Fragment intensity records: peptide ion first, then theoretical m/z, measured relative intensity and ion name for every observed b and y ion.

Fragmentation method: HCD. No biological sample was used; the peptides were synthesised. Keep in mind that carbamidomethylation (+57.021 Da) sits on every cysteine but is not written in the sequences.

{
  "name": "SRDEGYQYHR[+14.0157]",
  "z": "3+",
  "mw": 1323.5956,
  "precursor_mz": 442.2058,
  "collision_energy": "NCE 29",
  "mz": [163.600,189.135,244.140,245.132,273.119,309.161,326.194,354.651,359.167,390.693,488.210,489.257,545.231,617.315,708.295,836.353,999.417],
  "I": [8,26,2,11,2,4,40,4,8,2,17,80,100,32,52,17,2],
  "assignment": ["y2++","y1","b2","y3++","b5++","y4++","y2","b6++","b3","y5++","b4","y3","b5","y4","b6","b7","b8"]
}

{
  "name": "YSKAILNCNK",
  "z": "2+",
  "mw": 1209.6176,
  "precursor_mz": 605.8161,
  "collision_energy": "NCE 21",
  "mz": [450.235,480.768,524.284,535.229,563.319,648.313,761.397,832.435],
  "I": [25,100,25,25,50,50,50,75],
  "assignment": ["b4","y8++","y9++","y4","b5","y5","y6","y7"]
}

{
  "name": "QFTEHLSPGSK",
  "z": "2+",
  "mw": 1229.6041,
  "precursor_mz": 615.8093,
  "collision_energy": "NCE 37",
  "mz": [147.113,234.145,276.134,291.166,363.201,377.182,388.219,422.203,427.722,475.251,478.246,551.780,588.335,643.283,725.394,843.400,854.437,955.484,1084.506,1102.553],
  "I": [20,21,11,18,20,2,100,1,2,58,1,5,25,4,20,2,11,22,2,5],
  "assignment": ["y1","y2","b2","y3","y7++","b3","y4","b7++","y8++","y5","y9++","y10++","y6","b5","y7","b7","y8","y9","b10","y10"]
}

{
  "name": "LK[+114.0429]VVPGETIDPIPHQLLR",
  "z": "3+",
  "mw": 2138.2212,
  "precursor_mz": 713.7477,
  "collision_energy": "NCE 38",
  "mz": [175.119,288.203,333.706,356.229,382.232,401.287,455.298,529.346,554.366,666.405,708.440,763.457,837.483,876.541,938.531,973.594,1088.621,1201.705,1302.753],
  "I": [25,2,14,22,17,4,18,12,17,9,4,94,8,5,9,100,21,4,3],
  "assignment": ["y1","y2","y5++","b2","y6++","y3","b3","y4","b4","y5","b6","y6","b7","y7","b8","y8","y9","y10","y11"]
}

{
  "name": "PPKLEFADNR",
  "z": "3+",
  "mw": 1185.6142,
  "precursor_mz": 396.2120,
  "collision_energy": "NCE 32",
  "mz": [175.119,195.113,289.162,323.208,404.189,475.226,496.762,545.288,565.334,622.294,751.337,864.421,992.516],
  "I": [17,5,100,4,29,36,7,8,10,26,25,38,4],
  "assignment": ["y1","b2","y2","b3","y3","y4","y8++","y9++","b5","y5","y6","y7","y8"]
}

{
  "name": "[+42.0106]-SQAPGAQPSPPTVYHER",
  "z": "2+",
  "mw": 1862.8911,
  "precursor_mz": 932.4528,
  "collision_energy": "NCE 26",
  "mz": [175.119,258.108,304.162,329.146,426.198,441.220,483.220,499.756,554.257,591.799,604.284,655.828,682.315,703.352,768.384,803.902,804.400,867.932,901.453,998.505,1085.537,1182.590,1310.649,1381.686,1438.707,1535.760,1560.744],
  "I": [4,14,4,33,3,7,8,4,12,3,11,2,4,3,100,15,8,1,3,27,5,87,11,2,4,19,1],
  "assignment": ["y1","b2","y2","b3","b4","y3","b5","y8++","b6","y10++","y4","y11++","b7","y5","y14++","y15++","y6","y16++","y7","y8","y9","y10","y11","y12","y13","y14","b15"]
}

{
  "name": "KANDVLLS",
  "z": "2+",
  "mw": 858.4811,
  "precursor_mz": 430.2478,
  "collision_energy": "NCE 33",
  "mz": [106.050,219.134,429.209,528.278,641.362],
  "I": [65,37,58,77,100],
  "assignment": ["y1","y2","b4","b5","b6"]
}

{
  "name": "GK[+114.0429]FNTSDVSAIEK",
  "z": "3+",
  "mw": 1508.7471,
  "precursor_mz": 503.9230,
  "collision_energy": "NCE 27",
  "mz": [147.113,274.158,276.155,281.143,300.167,323.692,331.666,375.182,381.206,389.239,424.722,432.696,447.235,460.277,475.245,525.746,532.267,547.309,561.278,605.801,646.377,662.326,749.358,761.404,848.436,864.385,949.484,963.453,1121.522],
  "I": [8,3,13,1,14,7,9,2,1,16,2,3,10,20,2,1,2,100,12,1,43,19,4,92,30,25,4,2,1],
  "assignment": ["y1","y5++","y2","b4++","b2","y6++","b5++","b6++","y7++","y3","y8++","b7++","b3","y4","y9++","b9++","y10++","y5","b4","y11++","y6","b5","b6","y7","y8","b7","y9","b8","b10"]
}

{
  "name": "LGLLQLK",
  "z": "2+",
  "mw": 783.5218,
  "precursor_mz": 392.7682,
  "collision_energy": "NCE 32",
  "mz": [147.113,171.113,260.197,284.197,307.715,388.255,397.281,501.340,525.340,614.424,671.445],
  "I": [12,28,35,32,2,23,4,45,8,22,100],
  "assignment": ["y1","b2","y2","b3","y5++","y3","b4","y4","b5","y5","y6"]
}

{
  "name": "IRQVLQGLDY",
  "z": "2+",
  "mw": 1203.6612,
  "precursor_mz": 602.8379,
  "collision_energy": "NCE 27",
  "mz": [182.081,270.192,297.108,305.705,369.735,398.251,410.192,454.787,467.214,497.319,512.301,595.272,610.404,708.356,738.462,795.484,908.568,1023.595],
  "I": [45,5,100,2,8,27,3,6,5,23,8,6,37,3,40,29,41,28],
  "assignment": ["y1","b2","y2","b5++","b6++","b3","y3","b8++","y4","b4","b9++","y5","b5","y6","b6","b7","b8","b9"]
}

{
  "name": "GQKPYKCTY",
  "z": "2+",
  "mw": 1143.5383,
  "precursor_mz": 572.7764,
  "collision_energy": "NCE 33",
  "mz": [182.081,186.087,283.129,314.182,411.235,416.189,431.716,443.159,480.236,482.239,571.254,574.298,702.393,734.318,831.371,862.424,959.466,963.472],
  "I": [13,29,15,3,3,6,3,13,18,6,27,5,4,10,100,3,23,2],
  "assignment": ["y1","b2","y2","b3","b4","y6++","b7++","y3","y7++","b8++","y4","b5","b6","y5","y6","b7","y7","b8"]
}

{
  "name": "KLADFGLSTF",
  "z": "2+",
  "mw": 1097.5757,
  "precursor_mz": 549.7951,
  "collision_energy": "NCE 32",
  "mz": [166.086,242.186,267.134,313.223,316.674,354.166,416.732,428.250,575.319,632.340,671.340,745.424,832.456,933.504],
  "I": [100,4,56,8,2,4,2,15,12,45,1,55,26,19],
  "assignment": ["y1","b2","y2","b3","b6++","y3","b8++","b4","b5","b6","y6","b7","b8","b9"]
}

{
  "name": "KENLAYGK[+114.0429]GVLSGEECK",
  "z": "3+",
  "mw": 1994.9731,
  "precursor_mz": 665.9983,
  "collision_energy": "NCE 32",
  "mz": [147.113,258.145,307.143,372.188,436.186,485.272,509.769,538.280,556.309,565.229,622.250,639.311,709.282,719.372,776.394,822.366,921.435,978.456,1018.532,1075.553,1174.621,1277.615],
  "I": [6,4,40,5,13,9,4,5,25,5,42,12,100,29,12,95,15,63,11,7,6,4],
  "assignment": ["y1","b2","y2","b3","y3","b4","b8++","b9++","b5","y4","y5","y11++","y6","b6","b7","y7","y8","y9","b8","b9","b10","y11"]
}

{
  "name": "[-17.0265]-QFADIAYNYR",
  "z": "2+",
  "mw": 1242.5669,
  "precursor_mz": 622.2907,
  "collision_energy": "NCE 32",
  "mz": [175.119,259.108,330.145,338.182,445.172,452.225,558.256,615.289,629.293,686.326,799.410,914.437,985.474],
  "I": [10,8,20,8,49,18,9,49,3,100,20,10,2],
  "assignment": ["y1","b2","b3","y2","b4","y3","b5","y4","b6","y5","y6","y7","y8"]
}